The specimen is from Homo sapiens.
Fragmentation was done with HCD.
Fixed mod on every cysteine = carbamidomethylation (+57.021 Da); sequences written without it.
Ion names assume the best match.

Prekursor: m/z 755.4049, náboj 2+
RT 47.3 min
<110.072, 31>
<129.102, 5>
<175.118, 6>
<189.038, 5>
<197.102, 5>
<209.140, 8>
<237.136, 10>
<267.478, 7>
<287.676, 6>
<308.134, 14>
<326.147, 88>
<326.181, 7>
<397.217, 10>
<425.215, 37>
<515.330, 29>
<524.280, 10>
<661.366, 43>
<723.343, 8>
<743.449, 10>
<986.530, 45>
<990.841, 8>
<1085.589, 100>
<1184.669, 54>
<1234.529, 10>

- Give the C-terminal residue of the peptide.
  Arginine (R).

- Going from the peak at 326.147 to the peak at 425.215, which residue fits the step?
  Peak-to-peak difference 99.068; matches valine (V), residue mass 99.068.

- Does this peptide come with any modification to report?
  None.

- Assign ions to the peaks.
  175.118 [y1+], 515.330 [y4+], 743.449 [y6+], 986.530 [y8+], 1085.589 [y9+], 1184.669 [y10+], 661.366 [y11++], 326.147 [b3+], 425.215 [b4+], 524.280 [b5+], 308.134 [b3-H2O+], 397.217 [a4+], 209.140 [HV-CO internal], 237.136 [HV internal], 110.072 [H immonium]

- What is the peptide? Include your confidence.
  #1 TSHVVNEIDNILR, probability 0.99

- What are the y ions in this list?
  y1, y4, y6, y8, y9, y10 and y11.

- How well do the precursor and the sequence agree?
  Error +0.4 ppm vs. calculated m/z 755.4046.